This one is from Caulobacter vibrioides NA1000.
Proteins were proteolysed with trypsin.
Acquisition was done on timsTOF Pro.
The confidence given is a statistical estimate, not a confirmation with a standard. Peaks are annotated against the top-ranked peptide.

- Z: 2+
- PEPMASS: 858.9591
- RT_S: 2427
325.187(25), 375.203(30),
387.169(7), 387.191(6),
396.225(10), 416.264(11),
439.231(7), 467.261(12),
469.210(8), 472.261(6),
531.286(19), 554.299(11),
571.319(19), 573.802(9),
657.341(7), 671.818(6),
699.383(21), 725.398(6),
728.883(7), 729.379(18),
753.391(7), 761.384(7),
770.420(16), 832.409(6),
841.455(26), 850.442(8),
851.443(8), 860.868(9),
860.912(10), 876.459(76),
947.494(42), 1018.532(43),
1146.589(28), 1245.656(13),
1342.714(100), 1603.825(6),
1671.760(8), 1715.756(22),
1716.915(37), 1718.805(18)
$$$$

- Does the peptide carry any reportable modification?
  The answer is no.

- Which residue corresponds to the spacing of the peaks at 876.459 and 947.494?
  The match is alanine (A): gap 71.035, residue mass 71.037.

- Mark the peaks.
    1342.71 y12
  876.46 y7
  1018.53 y9
  947.49 y8
  1716.92 parent
  375.20 b3
  1146.59 y10
  841.46 b8
  325.19 internal PVQ
  699.38 b6
  571.32 b5
  531.29 y4
  770.42 b7
  1245.66 y11
  467.26 internal PVQAA
  416.26 y3
  554.30 b5-NH3
  396.23 internal PVQA
  573.80 y10++
  850.44 parent-NH3++
  439.23 internal NPVQ
  728.88 y13++
  753.39 b7-NH3
  761.38 y6-H2O
  472.26 b4
  1603.83 y14

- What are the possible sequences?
  IFNPVQAAPTFDQIR (prob. 99%)